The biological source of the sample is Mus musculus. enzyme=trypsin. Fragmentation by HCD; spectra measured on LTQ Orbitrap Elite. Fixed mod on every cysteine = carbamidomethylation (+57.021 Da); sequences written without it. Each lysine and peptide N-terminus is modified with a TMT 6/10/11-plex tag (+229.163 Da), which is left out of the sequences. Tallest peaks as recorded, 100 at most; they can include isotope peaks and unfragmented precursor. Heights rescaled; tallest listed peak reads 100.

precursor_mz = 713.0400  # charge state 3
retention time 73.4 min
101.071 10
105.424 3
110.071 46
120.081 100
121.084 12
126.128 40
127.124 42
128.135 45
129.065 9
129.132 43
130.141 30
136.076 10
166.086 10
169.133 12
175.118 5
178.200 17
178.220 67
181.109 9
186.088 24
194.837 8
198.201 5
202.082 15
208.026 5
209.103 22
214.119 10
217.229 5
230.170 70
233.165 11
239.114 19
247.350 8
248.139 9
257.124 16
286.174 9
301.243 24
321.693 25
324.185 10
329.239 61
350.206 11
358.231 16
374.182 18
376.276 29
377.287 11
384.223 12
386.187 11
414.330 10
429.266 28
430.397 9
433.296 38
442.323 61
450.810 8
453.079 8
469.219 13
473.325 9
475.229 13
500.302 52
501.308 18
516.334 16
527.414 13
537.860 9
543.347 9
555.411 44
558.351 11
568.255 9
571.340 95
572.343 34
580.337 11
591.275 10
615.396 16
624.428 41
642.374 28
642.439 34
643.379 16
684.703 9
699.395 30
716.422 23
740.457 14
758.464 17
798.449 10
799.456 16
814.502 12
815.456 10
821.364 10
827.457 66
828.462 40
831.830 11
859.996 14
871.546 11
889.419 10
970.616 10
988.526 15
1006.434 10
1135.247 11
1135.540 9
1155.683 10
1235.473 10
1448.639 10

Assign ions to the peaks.
y1+ +F 166.086
y3+ +HA 374.182
y4+ +T 475.229
b1+ +Q 358.231
b2+ +A 429.266
b3+ +A 500.302
b4+ +A 571.340
b5+ +A 642.374
b6+ +G 699.395
b7+ +Q 827.457
a4+ 543.347
a7+ 799.456
int AAA 214.119
int AGQ 257.124
Q immonium 101.071
H immonium 110.071
F immonium 120.081
whole tag 230.170
reporter ion 126.128
reporter ion 127.124
reporter ion 128.135
reporter ion 129.132
reporter ion 130.141
F immonium isotope 121.084
b3+ isotope 501.308
b4+ isotope 572.343
b5+ isotope 643.379
b7+ isotope 828.462

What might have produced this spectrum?
#1 QAAAAGQFLSNVQFTHAF, probability 99%

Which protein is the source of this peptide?
Fructose-2,6-bisphosphatase TIGAR (Tigar, Q8BZA9), residues 38 to 55.

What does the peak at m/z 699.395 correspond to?
Ion: b6+. m/z: 699.395. Corresponds to the first 6 residues (QAAAAG), charge 1+.

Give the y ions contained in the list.
y1, y3 and y4.

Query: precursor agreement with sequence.
Error in ppm: +1.2 (calculated m/z 713.0391).